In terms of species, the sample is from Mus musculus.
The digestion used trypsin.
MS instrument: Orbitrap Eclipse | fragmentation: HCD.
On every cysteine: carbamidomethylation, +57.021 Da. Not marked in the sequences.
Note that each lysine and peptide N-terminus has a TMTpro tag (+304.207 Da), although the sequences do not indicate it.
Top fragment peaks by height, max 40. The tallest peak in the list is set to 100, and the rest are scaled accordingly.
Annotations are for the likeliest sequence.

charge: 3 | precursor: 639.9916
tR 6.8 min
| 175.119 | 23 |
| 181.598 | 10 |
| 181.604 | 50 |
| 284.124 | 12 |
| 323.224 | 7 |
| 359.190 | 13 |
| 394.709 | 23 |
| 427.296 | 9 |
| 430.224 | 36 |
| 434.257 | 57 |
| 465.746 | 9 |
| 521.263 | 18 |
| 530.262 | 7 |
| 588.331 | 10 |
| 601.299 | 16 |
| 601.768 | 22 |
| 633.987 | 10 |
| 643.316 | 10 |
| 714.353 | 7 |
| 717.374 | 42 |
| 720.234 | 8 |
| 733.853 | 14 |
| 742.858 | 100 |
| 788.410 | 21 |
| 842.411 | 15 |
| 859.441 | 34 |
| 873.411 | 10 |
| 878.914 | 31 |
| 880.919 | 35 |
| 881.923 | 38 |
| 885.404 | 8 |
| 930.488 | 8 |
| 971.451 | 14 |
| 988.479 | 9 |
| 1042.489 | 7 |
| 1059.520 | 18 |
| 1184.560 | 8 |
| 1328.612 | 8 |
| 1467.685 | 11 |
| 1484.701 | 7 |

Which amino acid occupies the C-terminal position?
That is arginine (R).

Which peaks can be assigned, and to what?
175.119: y1, 284.124: int PGE, 430.224: y8 2+, 434.257: b1, 530.262: y10 2+, 588.331: b3, 601.299: y12 2+, 633.987: p-H2O 3+, 643.316: y5-NH3, 714.353: y6-NH3, 717.374: b4, 733.853: y15-H2O 2+, 742.858: y15 2+, 788.410: b5, 842.411: y8-NH3, 859.441: b6, 930.488: b7, 971.451: y9-NH3, 988.479: y9, 1042.489: y10-NH3, 1059.520: b8, 1184.560: y12-NH3, 1467.685: y15-NH3, 1484.701: y15

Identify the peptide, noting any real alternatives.
EPGEAAAEGAAEEARR
Confidence: almost certain, 99%

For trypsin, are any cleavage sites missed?
The chain stayed uncut after R15, which makes 1.